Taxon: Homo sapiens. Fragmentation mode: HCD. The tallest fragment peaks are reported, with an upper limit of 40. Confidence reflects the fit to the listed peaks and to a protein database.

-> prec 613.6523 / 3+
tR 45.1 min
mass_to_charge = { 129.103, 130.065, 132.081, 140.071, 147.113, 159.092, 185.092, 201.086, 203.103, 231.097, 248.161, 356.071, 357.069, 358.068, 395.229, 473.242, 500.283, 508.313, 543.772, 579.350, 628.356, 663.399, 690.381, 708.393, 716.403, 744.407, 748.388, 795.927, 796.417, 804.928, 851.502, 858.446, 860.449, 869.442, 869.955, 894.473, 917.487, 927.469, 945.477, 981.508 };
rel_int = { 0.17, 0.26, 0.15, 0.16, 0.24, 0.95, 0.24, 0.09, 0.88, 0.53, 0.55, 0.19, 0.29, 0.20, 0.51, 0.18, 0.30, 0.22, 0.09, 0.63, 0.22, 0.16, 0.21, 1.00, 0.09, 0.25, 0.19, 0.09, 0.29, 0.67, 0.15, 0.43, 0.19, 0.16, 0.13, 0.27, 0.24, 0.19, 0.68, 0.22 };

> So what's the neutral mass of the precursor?
Neutral mass: 1837.935 Da; formula: (m/z − 1.00728) × 3.

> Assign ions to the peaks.
147.11 y1 | 248.16 y2 | 395.23 y3 | 508.31 y4 | 579.35 y5 | 708.39 y6 | 894.47 y7 | 981.51 y8 | 748.39 y12²⁺ | 804.93 y13²⁺ | 231.10 b2 | 500.28 b4 | 744.41 b6 | 858.45 b7 | 945.48 b8 | 473.24 b8²⁺ | 129.10 y1-H2O | 690.38 y6-H2O | 795.93 y13-H2O²⁺ | 796.42 y13-NH3²⁺ | 860.45 y14-H2O²⁺ | 927.47 b8-H2O | 203.10 a2 | 917.49 a8 | 201.09 EA internal | 159.09 W immonium

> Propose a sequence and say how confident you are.
TELRPFNSWEALFTK (firm, 99%)

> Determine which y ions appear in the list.
y1, y2, y3, y4, y5, y6, y7, y8, y12 and y13.

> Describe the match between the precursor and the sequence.
By calculation the m/z is 613.6527, which means an error of -0.7 ppm.